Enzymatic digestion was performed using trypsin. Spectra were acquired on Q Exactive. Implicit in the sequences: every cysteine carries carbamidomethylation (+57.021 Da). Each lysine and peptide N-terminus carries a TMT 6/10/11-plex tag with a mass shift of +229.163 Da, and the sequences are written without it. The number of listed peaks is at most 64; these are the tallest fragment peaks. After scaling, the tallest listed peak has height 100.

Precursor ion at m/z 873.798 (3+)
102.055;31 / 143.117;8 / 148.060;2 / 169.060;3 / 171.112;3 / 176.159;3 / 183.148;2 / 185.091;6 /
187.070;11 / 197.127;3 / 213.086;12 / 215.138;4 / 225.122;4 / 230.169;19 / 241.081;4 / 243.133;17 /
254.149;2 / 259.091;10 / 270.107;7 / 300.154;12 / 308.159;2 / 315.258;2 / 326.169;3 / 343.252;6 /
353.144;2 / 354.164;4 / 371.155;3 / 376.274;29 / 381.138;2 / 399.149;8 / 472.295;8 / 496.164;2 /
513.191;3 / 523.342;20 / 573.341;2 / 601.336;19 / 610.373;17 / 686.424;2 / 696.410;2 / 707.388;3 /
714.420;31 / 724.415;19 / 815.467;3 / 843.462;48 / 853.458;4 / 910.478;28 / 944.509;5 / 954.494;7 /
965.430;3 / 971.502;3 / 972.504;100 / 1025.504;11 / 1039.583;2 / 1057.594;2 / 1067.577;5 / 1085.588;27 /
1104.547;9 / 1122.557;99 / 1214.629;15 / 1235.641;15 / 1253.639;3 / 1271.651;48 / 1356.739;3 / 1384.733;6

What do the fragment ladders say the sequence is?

Neutral mass 2618.372 Da (precursor m/z 873.798, 3+).

y series from the C-terminal end, starting value H2O + H+ (19.018):
y1 376.274: +357.256 = K(+229.16)
y2 523.342: +147.068 = F
y3 610.373: +87.031 = S
y4 724.415: +114.042 = N
y5 853.458: +129.043 = E
y6 910.478: +57.020 = G
y7 1025.504: +115.026 = D
y8 1122.557: +97.053 = P
y9 1235.641: +113.084 = L/I
The whole peptide (MH+) lies 1383.74 above the last y ion, matching a gap, not read here

With a proton (1.007) as the starting point, the b ladder from the N-terminus reads:
b1 343.252: +342.245 = L/I with the terminal +229.16
b2 472.295: +129.043 = E
b3 601.336: +129.041 = E
b4 714.420: +113.084 = L/I
b5 843.462: +129.042 = E
b6 972.504: +129.042 = E
b7 1085.588: +113.084 = L/I
b8 1214.629: +129.041 = E
b9 1271.651: +57.022 = G
b10 1384.733: +113.082 = L/I

The spectrum matches IEELEELEGILPDGENSFK, whose calculated mass is 2618.373 Da. Note that the steps do not separate L from I.

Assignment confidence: 99%
Explained peaks: 972.504 b6, 1122.557 y8, 843.462 b5, 1271.651 b9, 102.055 E immonium, 714.420 b4, 376.274 y1, 910.478 y6, 1085.588 b7, 523.342 y2, 230.169 whole tag, 724.415 y4, 601.336 b3, 610.373 y3, 243.133 int. EL, 1214.629 b8, 1235.641 y9, 213.086 int. PD, 300.154 int. LEG, 187.070 int. EG, 1025.504 y7, 259.091 int. EE, 1104.547 y8-18, 399.149 int. PDGE, 472.295 b2, 143.117 int. GI-28, 954.494 b6-18, 270.107 int. PDG, 1384.733 b10, 185.091 int. PD-28, 343.252 b1, 944.509 a6, 1067.577 b7-18, 241.081 int. EE-18, 215.138 int. EL-28, 225.122 int. EL-18, 853.458 y5, 513.191 int. PDGEN, 1356.739 a10, 326.169 int. LPD, 1253.639 b9-18, 169.060 int. EG-18, 707.388 y4-17, 815.467 a5, 171.112 int. GI, 315.258 a1, 1057.594 a7, 696.410 b4-18, 686.424 a4, 573.341 a3